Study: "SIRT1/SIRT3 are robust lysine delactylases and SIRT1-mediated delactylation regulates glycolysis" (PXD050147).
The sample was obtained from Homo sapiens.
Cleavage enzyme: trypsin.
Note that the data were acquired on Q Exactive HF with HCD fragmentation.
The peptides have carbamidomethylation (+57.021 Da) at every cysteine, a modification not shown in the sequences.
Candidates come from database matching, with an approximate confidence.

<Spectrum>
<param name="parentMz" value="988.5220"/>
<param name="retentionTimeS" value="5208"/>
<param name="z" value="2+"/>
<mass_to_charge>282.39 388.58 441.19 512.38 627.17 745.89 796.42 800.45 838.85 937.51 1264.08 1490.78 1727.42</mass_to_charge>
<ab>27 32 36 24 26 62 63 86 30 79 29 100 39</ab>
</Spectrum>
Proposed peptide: VGIDTPDIDIHGPEGK[+72.0211]LK (30%)
Measured neutral mass: 1975.029 Da
Annotation: 745.89 [y13²⁺], 796.42 [y14²⁺], 800.45 [y7], 937.51 [y8], 1490.78 [y13]